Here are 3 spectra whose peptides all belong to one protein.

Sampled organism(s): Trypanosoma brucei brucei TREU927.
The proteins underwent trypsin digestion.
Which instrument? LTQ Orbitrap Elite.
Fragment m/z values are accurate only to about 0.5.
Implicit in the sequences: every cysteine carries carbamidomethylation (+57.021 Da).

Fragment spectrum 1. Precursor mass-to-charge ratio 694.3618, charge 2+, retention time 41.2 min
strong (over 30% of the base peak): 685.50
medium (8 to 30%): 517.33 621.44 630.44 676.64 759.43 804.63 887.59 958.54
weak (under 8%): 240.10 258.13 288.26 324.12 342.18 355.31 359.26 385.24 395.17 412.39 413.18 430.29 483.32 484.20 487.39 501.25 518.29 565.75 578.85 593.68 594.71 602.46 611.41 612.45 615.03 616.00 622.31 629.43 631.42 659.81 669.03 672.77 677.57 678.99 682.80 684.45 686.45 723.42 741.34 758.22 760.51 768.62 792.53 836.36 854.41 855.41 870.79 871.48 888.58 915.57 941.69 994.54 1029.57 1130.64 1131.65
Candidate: QETAAQEISAALR, probability 99%
Explained peaks: 685.50 -> p-H2O(2+) | 621.44 -> y12-H2O(2+) | 517.33 -> y5 | 759.43 -> y7 | 887.59 -> y8 | 958.54 -> y9 | 630.44 -> y6 | 413.18 -> b4-NH3 | 741.34 -> b7-NH3 | 1130.64 -> y11 | 484.20 -> b5-NH3 | 854.41 -> b8-NH3 | 342.18 -> b3-NH3 | 565.75 -> y11(2+) | 258.13 -> b2 | 888.58 -> y8 iso1 | 1131.65 -> y11 iso1 | 760.51 -> y7 iso1 | 855.41 -> b8-NH3 iso1 | 631.42 -> y6 iso1 | 518.29 -> y5 iso1

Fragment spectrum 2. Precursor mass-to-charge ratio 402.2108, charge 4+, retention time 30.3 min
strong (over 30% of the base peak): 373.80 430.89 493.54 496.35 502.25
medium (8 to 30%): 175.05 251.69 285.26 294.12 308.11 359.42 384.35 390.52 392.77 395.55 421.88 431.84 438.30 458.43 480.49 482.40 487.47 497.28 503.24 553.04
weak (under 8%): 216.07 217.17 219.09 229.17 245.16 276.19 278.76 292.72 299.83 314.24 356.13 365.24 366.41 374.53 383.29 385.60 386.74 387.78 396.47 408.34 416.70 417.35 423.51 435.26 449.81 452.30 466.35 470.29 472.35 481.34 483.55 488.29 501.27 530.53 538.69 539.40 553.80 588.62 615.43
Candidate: RKSEMLDMIAHFK, probability 99%
Explained peaks: 496.35 -> b8(2+) | 430.89 -> b7(2+) | 502.25 -> y4 | 373.80 -> y6(2+) | 503.24 -> y4 iso1 | 294.12 -> y2 | 438.30 -> b11(3+) | 421.88 -> b7-H2O(2+) | 392.77 -> b10(3+) | 285.26 -> b2 | 501.27 -> b4

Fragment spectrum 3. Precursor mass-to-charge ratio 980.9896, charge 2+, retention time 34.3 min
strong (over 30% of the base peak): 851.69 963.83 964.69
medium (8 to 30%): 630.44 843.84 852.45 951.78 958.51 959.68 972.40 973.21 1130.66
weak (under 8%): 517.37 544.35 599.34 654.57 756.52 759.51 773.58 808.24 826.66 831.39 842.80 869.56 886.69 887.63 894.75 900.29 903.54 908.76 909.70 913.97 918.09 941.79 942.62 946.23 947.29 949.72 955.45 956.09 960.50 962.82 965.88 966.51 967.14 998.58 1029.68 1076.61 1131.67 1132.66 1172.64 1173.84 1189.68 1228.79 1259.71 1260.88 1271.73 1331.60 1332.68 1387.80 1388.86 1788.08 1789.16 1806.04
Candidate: SGDSARQETAAQEISAALR, probability 99%
Explained peaks: 851.69 -> y16(2+) | 958.51 -> y9 | 1130.66 -> y11 | 630.44 -> y6 | 959.68 -> y9 iso1 | 831.39 -> b8 | 1387.80 -> y13 | 1131.67 -> y11 iso1 | 1331.60 -> b13 | 869.56 -> y8-H2O | 1029.68 -> y10 | 1332.68 -> b13 iso1 | 1388.86 -> y13 iso1 | 759.51 -> y7 | 517.37 -> y5 | 1259.71 -> y12

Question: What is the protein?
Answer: Trichohyalin (Tb07.13M20.220, Q57YC0).

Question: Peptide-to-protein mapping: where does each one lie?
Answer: SGDSARQETAAQEISAALR (121-139), QETAAQEISAALR (127-139), RKSEMLDMIAHFK (350-362).

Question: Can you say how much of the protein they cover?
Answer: The peptides cover 32 of the 608 residues, i.e. 5%.